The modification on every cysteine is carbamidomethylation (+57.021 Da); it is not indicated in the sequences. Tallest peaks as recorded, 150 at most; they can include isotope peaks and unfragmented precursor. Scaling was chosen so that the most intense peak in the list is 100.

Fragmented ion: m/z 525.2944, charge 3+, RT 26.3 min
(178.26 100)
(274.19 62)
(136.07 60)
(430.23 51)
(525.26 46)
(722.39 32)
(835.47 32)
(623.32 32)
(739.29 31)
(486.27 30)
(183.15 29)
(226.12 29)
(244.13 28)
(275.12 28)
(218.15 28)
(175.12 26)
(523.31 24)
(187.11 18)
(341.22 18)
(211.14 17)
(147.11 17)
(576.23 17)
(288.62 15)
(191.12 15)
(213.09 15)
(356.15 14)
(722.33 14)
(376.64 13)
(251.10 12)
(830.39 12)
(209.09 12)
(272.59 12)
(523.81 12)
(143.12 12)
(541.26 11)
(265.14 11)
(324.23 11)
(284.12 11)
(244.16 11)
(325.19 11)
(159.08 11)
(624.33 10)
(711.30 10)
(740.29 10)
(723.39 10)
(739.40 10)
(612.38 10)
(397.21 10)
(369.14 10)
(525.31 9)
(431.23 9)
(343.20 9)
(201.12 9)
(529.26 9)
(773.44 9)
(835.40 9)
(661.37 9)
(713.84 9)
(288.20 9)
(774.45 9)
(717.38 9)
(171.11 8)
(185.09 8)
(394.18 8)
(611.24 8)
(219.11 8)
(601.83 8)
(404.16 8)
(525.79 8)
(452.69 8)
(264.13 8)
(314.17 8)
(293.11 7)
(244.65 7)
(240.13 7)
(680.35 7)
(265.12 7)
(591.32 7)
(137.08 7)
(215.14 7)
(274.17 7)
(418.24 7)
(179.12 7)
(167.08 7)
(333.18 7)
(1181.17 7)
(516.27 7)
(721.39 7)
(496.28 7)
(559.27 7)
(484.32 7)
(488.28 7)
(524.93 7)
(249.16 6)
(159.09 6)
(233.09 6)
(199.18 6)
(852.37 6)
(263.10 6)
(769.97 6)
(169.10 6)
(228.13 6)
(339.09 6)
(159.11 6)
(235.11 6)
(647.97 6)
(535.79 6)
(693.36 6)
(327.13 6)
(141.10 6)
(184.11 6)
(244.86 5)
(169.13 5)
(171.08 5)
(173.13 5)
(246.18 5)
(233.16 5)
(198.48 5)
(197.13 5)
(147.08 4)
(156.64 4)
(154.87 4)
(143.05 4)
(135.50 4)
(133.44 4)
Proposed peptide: DKVADPIIVHPDVR, confident, 99%
PTMs: none
Monoisotopic mass: 1572.8624 Da
Error: -0.6 ppm
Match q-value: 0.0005
Residues whose order the peaks leave open: D1-K2, A4-D5, P6-I7, P11-D12
Labelled peaks: 175.12: y1; 226.12: b2-H2O; 244.13: b2; 265.14: b5²⁺; 274.19: y2; 284.12: int. ADP; 324.23: int. PII; 325.19: b3-H2O; 343.20: b3; 397.21: b4-NH3; 418.24: y7²⁺; 486.27: y4; 523.31: y9²⁺; 523.81: y9²⁺ iso1; 529.26: b5; 623.32: y5; 624.33: y5 iso1; 722.39: y6; 723.39: y6 iso1; 739.40: b7; 835.47: y7

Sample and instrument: Protease for the digest: trypsin. The measurements used Orbitrap Fusion Lumos as the mass spectrometer and HCD for fragmentation.